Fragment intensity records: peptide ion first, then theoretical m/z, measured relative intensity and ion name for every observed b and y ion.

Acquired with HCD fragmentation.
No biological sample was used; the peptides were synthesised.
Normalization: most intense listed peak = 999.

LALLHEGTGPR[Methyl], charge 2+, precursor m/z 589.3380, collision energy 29
185.128 / 230 = b2 | 189.135 / 50 = y1
298.213 / 470 = b3 | 343.209 / 40 = y3
384.193 / 569 = y7^2 | 411.297 / 40 = b4
440.735 / 400 = y8^2 | 497.277 / 490 = y9^2
501.278 / 420 = y5 | 532.796 / 310 = y10^2
548.355 / 120 = b5 | 630.321 / 579 = y6
677.398 / 110 = b6 | 767.379 / 999 = y7
880.464 / 350 = y8 | 993.548 / 120 = y9

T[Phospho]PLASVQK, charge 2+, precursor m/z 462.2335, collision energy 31
147.113 / 250 = y1 | 275.171 / 200 = y2
279.074 / 10 = b2 | 371.727 / 509 = y7^2
374.240 / 90 = y3 | 392.158 / 10 = b3
461.272 / 280 = y4 | 532.309 / 999 = y5
645.393 / 659 = y6 | 742.446 / 759 = y7

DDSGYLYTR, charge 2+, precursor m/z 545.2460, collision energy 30
175.119 / 90 = y1 | 231.061 / 559 = b2
276.167 / 240 = y2 | 276.661 / 20 = y4^2
318.093 / 70 = b3 | 358.192 / 50 = y5^2
375.115 / 100 = b4 | 439.230 / 639 = y3
538.178 / 80 = b5 | 552.314 / 999 = y4
715.377 / 420 = y5 | 772.399 / 649 = y6
859.431 / 729 = y7

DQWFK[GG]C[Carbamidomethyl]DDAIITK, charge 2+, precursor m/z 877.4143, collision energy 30
147.113 / 150 = y1 | 244.093 / 999 = b2
248.160 / 549 = y2 | 361.245 / 400 = y3
430.172 / 380 = b3 | 474.329 / 90 = y4
545.366 / 120 = y5 | 589.298 / 90 = y9^2
660.393 / 70 = y6 | 662.832 / 170 = y10^2
755.872 / 250 = y11^2 | 775.420 / 110 = y7
819.378 / 70 = b5 | 935.450 / 549 = y8
1177.588 / 440 = y9 | 1280.500 / 30 = b9
1324.657 / 290 = y10 | 1393.584 / 30 = b10
1510.736 / 70 = y11

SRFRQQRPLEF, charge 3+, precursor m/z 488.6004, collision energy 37
166.086 / 999 = y1 | 244.140 / 166 = b2
274.159 / 200 = b4^2 | 338.188 / 133 = b5^2
391.209 / 67 = b3 | 402.217 / 200 = b6^2
480.268 / 100 = b7^2 | 528.794 / 100 = b8^2
537.296 / 300 = y8^2 | 547.310 / 67 = b4
585.336 / 33 = b9^2 | 610.830 / 300 = y9^2
661.367 / 33 = y5 | 803.427 / 67 = b6
917.484 / 33 = y7

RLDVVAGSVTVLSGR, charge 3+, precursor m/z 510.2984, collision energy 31
175.119 / 200 = y1 | 232.140 / 70 = y2
292.182 / 30 = b5^2 | 319.172 / 300 = y3
327.700 / 80 = b6^2 | 356.211 / 40 = b7^2
385.219 / 80 = b3 | 399.727 / 60 = b8^2
432.257 / 799 = y4 | 484.288 / 250 = b4
499.785 / 120 = b10^2 | 531.325 / 440 = y5
583.356 / 400 = b5 | 632.373 / 999 = y6
654.393 / 190 = b6 | 711.415 / 230 = b7
731.441 / 100 = y7 | 798.447 / 370 = b8
818.473 / 230 = y8 | 875.495 / 90 = y9
897.515 / 130 = b9 | 946.532 / 60 = y10
998.563 / 70 = b10 | 1097.631 / 40 = b11

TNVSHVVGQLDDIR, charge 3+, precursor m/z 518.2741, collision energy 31
175.119 / 120 = y1 | 216.098 / 370 = b2
270.132 / 20 = b5^2 | 288.203 / 999 = y2
315.166 / 30 = b3 | 316.174 / 30 = y5^2
319.666 / 40 = b6^2 | 397.711 / 30 = b8^2
403.230 / 180 = y3 | 461.741 / 20 = b9^2
518.257 / 450 = y4 | 539.257 / 120 = b5
576.312 / 90 = y10^2 | 619.828 / 80 = y11^2
631.341 / 320 = y5 | 638.326 / 130 = b6
669.362 / 80 = y12^2 | 726.384 / 60 = y13^2
737.394 / 50 = b7 | 759.400 / 50 = y6
794.416 / 50 = b8 | 816.421 / 300 = y7
915.489 / 210 = y8 | 922.474 / 60 = b9
1014.558 / 90 = y9

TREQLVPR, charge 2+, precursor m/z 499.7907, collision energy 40
175.119 / 999 = y1 | 258.156 / 70 = b2
272.172 / 519 = y2 | 371.240 / 120 = y3
387.199 / 60 = b3 | 484.324 / 130 = y4
515.257 / 220 = b4 | 612.383 / 100 = y5
628.341 / 230 = b5 | 727.410 / 80 = b6
741.425 / 140 = y6

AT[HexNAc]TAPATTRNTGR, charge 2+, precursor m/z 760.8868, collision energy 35
175.119 / 629 = y1 | 333.188 / 100 = y3
447.231 / 549 = y4 | 487.262 / 999 = y9^2
522.781 / 599 = y10^2 | 573.305 / 749 = y11^2
704.380 / 140 = y6 | 973.517 / 899 = y9
1145.602 / 130 = y11

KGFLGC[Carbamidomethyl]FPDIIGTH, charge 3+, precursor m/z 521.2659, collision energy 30
156.077 / 320 = y1 | 214.119 / 30 = y4^2
252.152 / 20 = b5^2 | 257.124 / 80 = y2
270.661 / 20 = y5^2 | 314.146 / 430 = y3
332.168 / 70 = b6^2 | 333.192 / 20 = b3
376.701 / 999 = y7^2 | 427.230 / 460 = y4
446.276 / 100 = b4 | 450.235 / 80 = y8^2
503.298 / 130 = b5 | 511.742 / 30 = b9^2
540.314 / 230 = y5 | 655.341 / 270 = y6
663.328 / 739 = b6 | 752.394 / 639 = y7
810.397 / 480 = b7 | 899.462 / 20 = y8
1022.476 / 180 = b9 | 1135.560 / 50 = b10

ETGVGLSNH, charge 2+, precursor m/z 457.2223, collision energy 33
156.077 / 480 = y1 | 231.098 / 70 = b2
270.120 / 250 = y2 | 357.152 / 340 = y3
470.236 / 120 = y4 | 527.257 / 999 = y5
626.326 / 70 = y6 | 683.347 / 260 = y7

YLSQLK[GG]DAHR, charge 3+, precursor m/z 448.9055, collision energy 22
175.119 / 20 = y1 | 192.111 / 10 = y3^2
277.155 / 110 = b2 | 312.178 / 10 = y2
370.694 / 20 = y5^2 | 383.215 / 20 = y3
424.237 / 10 = b6^2 | 427.236 / 40 = y6^2
491.265 / 20 = y7^2 | 498.242 / 40 = y4
534.781 / 999 = y8^2 | 591.323 / 210 = y9^2
740.380 / 20 = y5 | 853.464 / 20 = y6

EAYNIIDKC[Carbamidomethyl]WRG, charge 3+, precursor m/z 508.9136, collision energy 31
201.087 / 80 = b2 | 232.140 / 80 = y2
289.629 / 20 = y4^2 | 353.676 / 330 = y5^2
411.190 / 559 = y6^2 | 418.220 / 270 = y3
467.732 / 999 = y7^2 | 478.193 / 10 = b4
524.274 / 689 = y8^2 | 578.250 / 699 = y4
581.295 / 889 = y9^2 | 662.827 / 579 = y10^2
698.346 / 110 = y11^2 | 706.345 / 430 = y5
821.372 / 919 = y6 | 934.456 / 609 = y7
1047.540 / 100 = y8 | 1161.583 / 20 = y9